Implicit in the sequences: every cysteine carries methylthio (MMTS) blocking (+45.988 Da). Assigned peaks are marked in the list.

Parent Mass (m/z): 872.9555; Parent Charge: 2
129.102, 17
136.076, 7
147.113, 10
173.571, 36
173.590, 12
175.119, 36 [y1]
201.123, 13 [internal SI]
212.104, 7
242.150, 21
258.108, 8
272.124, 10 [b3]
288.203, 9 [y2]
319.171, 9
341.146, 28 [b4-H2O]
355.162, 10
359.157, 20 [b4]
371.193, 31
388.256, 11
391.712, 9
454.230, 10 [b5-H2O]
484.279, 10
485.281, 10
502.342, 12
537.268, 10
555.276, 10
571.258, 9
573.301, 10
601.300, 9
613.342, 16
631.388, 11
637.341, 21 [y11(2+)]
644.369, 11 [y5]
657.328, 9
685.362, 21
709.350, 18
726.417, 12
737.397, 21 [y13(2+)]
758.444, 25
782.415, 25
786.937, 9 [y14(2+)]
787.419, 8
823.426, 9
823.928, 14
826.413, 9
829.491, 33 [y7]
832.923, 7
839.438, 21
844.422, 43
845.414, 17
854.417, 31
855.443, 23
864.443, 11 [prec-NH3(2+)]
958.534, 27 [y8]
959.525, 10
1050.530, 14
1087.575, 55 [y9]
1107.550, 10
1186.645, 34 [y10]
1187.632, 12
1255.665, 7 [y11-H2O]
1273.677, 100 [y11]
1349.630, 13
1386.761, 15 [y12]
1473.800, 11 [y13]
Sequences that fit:
1) GDVSISVEEGKENLLR | 99%
Elemental formula: C73H125N21O28; Calculated monoisotopic mass: 1743.9003 Da; Precursor mass error: -2.2 ppm; From protein: Bifunctional glutamate/proline--tRNA ligase (Eprs1, Q8CGC7); Observed mass: 1743.896 Da

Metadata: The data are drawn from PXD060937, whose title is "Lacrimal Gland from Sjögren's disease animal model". The biological source of the sample is Mus musculus. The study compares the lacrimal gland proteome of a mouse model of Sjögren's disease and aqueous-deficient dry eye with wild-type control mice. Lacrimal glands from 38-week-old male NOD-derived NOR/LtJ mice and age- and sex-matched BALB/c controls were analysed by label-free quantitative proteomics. Sample conditions: material: lacrimal gland; strain: BALB/c; health: healthy control; time: 38 weeks of age; extract: urea lysate, S-Trap tryptic digest. Enzymatic digestion was performed using trypsin. Mass spectrometer Orbitrap Fusion ETD, fragmentation HCD.